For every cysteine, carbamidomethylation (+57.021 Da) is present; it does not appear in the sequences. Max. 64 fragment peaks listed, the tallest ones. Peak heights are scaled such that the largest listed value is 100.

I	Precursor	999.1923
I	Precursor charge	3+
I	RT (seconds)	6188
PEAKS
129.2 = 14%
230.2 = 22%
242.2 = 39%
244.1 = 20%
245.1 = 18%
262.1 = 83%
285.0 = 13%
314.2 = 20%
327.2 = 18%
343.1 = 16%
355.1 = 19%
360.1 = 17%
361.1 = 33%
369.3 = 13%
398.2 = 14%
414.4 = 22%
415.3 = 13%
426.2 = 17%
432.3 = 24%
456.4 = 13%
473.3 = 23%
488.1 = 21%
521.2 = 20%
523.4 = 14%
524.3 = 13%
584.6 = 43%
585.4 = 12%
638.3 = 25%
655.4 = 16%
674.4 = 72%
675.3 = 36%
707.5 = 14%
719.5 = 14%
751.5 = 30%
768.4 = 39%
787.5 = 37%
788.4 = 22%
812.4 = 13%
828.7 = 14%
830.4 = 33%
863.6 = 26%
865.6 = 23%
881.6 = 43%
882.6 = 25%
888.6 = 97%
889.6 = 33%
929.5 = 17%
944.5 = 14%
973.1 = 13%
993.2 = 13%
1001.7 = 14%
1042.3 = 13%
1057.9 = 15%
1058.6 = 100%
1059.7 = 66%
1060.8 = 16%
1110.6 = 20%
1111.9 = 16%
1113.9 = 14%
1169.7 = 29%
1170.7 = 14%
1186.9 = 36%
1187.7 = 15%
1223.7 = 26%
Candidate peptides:
1. AGLLANDIITQIDEDQVQGLTLNQAVDK, confident, 99%
Modifications: none
Precursor error: +1.4 ppm
Cleavages seen: 18 of 27
Peak labels:
y10	1058.6
y8	888.6
y2	262.1
y6	674.4
y10 13C	1059.7
b9	881.6
b3	242.2
b8	768.4
y7	787.5
y11	1186.9
y6 13C	675.3
y8 13C	889.6
y3	361.1
y11-NH3	1169.7
b12	1223.7
b9 13C	882.6
b7-NH3	638.3
y4	432.3
y7 13C	788.4
b11	1110.6
b4	355.1
a4	327.2
b5	426.2
b7	655.4
y19²⁺	1057.9
y11 13C	1187.7
y13²⁺	707.5
y11-NH3 13C	1170.7
y9	1001.7
b2 or y1-H2O	129.2
parent-H2O³⁺	993.2

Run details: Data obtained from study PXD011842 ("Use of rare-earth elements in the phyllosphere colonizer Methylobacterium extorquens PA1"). The origin of the sample is Methylorubrum extorquens PA1. Experimental condition: strain: PA1; material: bacterial cells. For digestion, trypsin was used. Acquisition details: instrument Orbitrap Fusion, fragmentation HCD. Fragment m/z values are accurate only to about 0.5.